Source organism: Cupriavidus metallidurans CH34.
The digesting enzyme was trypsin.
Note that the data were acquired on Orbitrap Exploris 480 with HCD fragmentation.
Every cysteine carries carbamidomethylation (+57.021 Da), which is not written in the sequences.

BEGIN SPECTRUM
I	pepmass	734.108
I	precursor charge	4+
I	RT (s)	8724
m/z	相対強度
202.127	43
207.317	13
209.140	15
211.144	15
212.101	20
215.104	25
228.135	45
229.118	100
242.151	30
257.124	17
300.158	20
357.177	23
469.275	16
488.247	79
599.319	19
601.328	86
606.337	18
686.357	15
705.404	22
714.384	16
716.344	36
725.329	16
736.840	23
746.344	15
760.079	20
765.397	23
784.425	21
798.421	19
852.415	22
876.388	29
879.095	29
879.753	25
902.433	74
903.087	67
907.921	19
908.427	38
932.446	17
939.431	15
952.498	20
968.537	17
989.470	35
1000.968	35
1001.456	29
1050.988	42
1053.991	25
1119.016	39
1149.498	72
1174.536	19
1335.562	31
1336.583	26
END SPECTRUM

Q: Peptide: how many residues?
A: Residue count: 25.

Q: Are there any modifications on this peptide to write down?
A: None.

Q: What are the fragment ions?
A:
- 488.247: y4
- 601.328: y5
- 876.388: y7
- 989.470: y8
- 1149.498: y9
- 1335.562: y10
- 907.921: y14²⁺
- 1119.016: y18²⁺
- 746.344: y18³⁺
- 902.433: y23³⁺
- 229.118: b2
- 300.158: b3
- 357.177: b4
- 1174.536: y19-NH3²⁺
- 211.144: int. LP
- 215.104: int. VD
- 228.135: int. AGV
- 242.151: int. LQ
- 908.427: y14²⁺ isotope

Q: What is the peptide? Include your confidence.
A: DIAGVLQHVADKVDHWCLCDLPTDR
Reliability: 0.99